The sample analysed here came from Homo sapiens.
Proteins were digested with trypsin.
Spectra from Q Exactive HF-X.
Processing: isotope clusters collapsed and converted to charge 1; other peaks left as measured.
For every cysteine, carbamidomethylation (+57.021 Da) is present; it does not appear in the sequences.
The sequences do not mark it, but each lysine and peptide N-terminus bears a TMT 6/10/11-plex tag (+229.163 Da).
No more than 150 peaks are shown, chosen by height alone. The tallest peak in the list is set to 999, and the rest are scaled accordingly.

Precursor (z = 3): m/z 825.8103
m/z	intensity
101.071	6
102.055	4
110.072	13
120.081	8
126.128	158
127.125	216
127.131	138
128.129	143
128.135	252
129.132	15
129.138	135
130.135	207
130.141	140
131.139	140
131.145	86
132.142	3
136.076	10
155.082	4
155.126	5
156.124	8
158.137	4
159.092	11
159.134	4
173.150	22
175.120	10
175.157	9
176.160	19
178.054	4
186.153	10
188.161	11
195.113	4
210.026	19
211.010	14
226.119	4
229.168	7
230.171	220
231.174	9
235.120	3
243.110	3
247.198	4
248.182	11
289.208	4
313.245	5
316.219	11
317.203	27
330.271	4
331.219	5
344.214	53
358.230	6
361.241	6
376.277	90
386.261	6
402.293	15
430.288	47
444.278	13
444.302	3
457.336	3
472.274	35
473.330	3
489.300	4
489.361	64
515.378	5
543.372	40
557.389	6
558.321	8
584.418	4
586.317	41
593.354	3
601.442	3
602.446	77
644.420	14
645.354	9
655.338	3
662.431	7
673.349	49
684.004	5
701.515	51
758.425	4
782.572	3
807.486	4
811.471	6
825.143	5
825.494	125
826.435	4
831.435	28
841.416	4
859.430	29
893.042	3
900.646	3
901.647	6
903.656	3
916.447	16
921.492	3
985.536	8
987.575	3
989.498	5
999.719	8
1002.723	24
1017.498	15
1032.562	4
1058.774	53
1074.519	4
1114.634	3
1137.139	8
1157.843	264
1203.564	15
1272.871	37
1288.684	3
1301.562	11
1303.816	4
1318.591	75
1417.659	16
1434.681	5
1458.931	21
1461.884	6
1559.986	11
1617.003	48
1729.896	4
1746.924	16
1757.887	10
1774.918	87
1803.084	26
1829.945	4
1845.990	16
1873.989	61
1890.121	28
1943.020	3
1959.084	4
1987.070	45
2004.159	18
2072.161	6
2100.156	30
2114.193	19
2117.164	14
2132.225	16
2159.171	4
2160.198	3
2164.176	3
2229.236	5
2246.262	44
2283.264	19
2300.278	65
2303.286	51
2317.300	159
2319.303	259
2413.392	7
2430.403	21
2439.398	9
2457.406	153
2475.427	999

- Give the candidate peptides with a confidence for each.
  NQNSWGTGEDVKVILK
Conf.: 0.99

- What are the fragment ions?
  101.07  imm. Q
102.06  imm. E
126.13  tag reporter
127.13  tag reporter
127.13  tag reporter
128.13  tag reporter
128.14  tag reporter
129.13  tag reporter
129.14  tag reporter
130.14  tag reporter
130.14  tag reporter
131.14  tag reporter
131.15  tag reporter
132.14  tag reporter 13C
159.09  imm. W
230.17  cleaved tag
231.17  cleaved tag 13C
316.22  a1
344.21  b1
376.28  y1
444.28  a2
472.27  b2
489.36  y2
558.32  a3
586.32  b3
602.45  y3
645.35  a4
655.34  b4-H2O
673.35  b4
701.52  y4
831.44  a5
841.42  b5-H2O
859.43  b5
893.04  y12-H2O²⁺
916.45  b6
989.50  a7
1017.50  b7
1058.77  y5
1074.52  b8
1157.84  y6
1203.56  b9
1272.87  y7
1301.56  b10-NH3
1318.59  b10
1417.66  b11
1458.93  y9
1559.99  y10
1617.00  y11
1746.92  a12
1757.89  b12-NH3
1774.92  b12
1803.08  y12
1845.99  a13
1873.99  b13
1890.12  y13
1959.08  a14
1987.07  b14
2004.16  y14
2072.16  a15
2100.16  b15
2114.19  y15-H2O
2132.23  y15
2475.43  p

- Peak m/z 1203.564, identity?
  The ion b9 gives the peak at m/z 1203.564; it corresponds to the first 9 residues (NQNSWGTGE), charge 1+.

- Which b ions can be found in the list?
  b1, b2, b3, b4, b5, b6, b7, b8, b9, b10, b11, b12, b13, b14 and b15.

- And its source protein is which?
  Lamin-B1 (LMNB1, P20700), residues 517 to 532.

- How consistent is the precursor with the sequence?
  Theoretical m/z = 825.8107, thus error = -0.4 ppm.